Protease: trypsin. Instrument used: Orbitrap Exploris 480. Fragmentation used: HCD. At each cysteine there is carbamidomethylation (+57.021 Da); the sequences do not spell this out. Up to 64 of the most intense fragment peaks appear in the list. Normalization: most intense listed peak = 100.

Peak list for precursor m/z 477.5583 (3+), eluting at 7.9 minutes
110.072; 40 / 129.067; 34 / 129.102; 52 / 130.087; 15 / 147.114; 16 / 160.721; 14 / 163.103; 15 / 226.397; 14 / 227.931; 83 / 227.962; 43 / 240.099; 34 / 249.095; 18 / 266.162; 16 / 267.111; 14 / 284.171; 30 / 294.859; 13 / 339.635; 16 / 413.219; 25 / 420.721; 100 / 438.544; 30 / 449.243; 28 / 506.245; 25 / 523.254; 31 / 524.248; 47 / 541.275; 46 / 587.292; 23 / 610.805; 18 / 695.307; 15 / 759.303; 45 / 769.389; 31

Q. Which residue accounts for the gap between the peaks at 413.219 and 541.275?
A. With a residue mass of 128.059, glutamine (Q) matches the gap of 128.056.

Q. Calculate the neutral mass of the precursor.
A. Neutral mass = 3 × (m/z − 1.00728) = 1429.653 Da.

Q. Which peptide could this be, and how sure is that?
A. EQM[Oxidation]EKDIQEHK (prob. 99%)

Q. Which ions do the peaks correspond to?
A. 110.072 = imm. H | 129.102 = y1-H2O | 130.087 = y1-NH3 | 147.114 = y1 | 240.099 = b2-H2O | 266.162 = y2-H2O | 267.111 = internal EH | 284.171 = y2 | 413.219 = y3 | 449.243 = y7++ | 523.254 = y4-H2O | 524.248 = y4-NH3 | 541.275 = y4 | 587.292 = y9++ | 759.303 = b6-H2O | 769.389 = y6

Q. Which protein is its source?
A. Disks large homolog 2 (Dlg2, Q91XM9, Mus musculus), residues 715 to 725 (not unique: other genes encoding it, 4).